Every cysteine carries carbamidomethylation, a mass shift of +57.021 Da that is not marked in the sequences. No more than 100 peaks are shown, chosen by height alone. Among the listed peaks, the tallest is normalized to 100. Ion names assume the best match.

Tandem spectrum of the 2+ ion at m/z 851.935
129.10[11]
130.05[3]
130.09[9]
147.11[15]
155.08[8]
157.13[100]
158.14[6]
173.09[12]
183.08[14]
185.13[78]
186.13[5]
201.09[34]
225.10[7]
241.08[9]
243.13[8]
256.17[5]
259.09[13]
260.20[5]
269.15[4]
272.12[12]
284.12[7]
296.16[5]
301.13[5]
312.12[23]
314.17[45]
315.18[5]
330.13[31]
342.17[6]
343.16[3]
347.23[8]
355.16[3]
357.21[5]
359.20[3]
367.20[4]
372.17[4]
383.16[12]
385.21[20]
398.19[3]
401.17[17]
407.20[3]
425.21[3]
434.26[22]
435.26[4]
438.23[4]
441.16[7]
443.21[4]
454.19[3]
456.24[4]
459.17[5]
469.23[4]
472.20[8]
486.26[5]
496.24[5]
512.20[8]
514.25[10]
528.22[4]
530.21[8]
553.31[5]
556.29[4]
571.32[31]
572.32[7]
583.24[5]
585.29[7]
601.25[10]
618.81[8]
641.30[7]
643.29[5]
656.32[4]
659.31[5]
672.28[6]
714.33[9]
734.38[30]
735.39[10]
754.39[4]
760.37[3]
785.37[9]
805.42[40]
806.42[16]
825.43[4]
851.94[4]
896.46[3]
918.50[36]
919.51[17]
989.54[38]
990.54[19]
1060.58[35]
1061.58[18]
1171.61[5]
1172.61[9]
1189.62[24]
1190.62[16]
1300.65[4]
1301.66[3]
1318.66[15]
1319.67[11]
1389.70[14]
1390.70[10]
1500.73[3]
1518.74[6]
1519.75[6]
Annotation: 147.11 = y1 +K, 260.20 = y2 +I, 347.23 = y3 +S, 434.26 = y4 +S, 571.32 = y5 +H, 734.38 = y6 +Y, 805.42 = y7 +A, 918.50 = y8 +L, 989.54 = y9 +A, 1060.58 = y10 +A, 1189.62 = y11 +E, 1318.66 = y12 +E, 1389.70 = y13 +A, 1518.74 = y14 +E, 185.13 = b2 +AI, 314.17 = b3 +E, 385.21 = b4 +A, 514.25 = b5 +E, 714.33 = b7 +EA, 785.37 = b8 +A, 129.10 = y1-H2O, 130.09 = y1-NH3, 553.31 = y5-H2O, 1171.61 = y11-H2O, 1300.65 = y12-H2O, 1500.73 = y14-H2O, 296.16 = b3-H2O, 367.20 = b4-H2O, 496.24 = b5-H2O, 157.13 = a2, 357.21 = a4, 486.26 = a5, 851.94 = precursor++, 173.09 = internal EA-CO, 183.08 = internal EA-H2O, 201.09 = internal EA, 225.10 = internal HS, 241.08 = internal EE-H2O, 243.13 = internal IE, 256.17 = internal AAL, 259.09 = internal EE, 272.12 = internal EAA, 301.13 = internal YH, 312.12 = internal EAE-H2O, 330.13 = internal EAE, 372.17 = internal AYH, 401.17 = internal AEEA, 443.21 = internal IEAE, 459.17 = internal EAEE, 158.14 = a2 13C, 186.13 = b2 13C, 315.18 = b3 13C, 435.26 = y4 13C, 572.32 = y5 13C, 735.39 = y6 13C, 806.42 = y7 13C, 919.51 = y8 13C, 990.54 = y9 13C, 1061.58 = y10 13C, 1190.62 = y11 13C, 1301.66 = y12-H2O 13C, 1319.67 = y12 13C, 1390.70 = y13 13C, 1519.75 = y14 13C
Possible identities: {"AIEAEEAALAYHSSIK": "99%"}
Formula: C75H119N19O26 | Matched intensity: 84% | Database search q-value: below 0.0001 | Protein: Protein PmbA (Protein TldE) (pmbA, B6EM96) | Residues: 137-152 | Species: Aliivibrio salmonicida | Neutral mass: 1701.855 Da | Stretches of unproven order: A1-I2

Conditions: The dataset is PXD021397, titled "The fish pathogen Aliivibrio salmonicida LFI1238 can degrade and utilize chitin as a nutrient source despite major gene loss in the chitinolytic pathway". The sample was sourced from Aliivibrio salmonicida LFI1238. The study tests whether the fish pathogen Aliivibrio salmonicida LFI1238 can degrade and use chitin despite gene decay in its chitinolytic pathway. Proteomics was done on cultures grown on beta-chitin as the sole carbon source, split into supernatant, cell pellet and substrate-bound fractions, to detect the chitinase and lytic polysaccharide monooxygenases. Sample conditions: strain: LFI1238; medium: minimal medium with 1% beta-chitin as sole carbon source; time: mid-exponential phase. Proteins were digested with trypsin. Instrument: Q Exactive, HCD.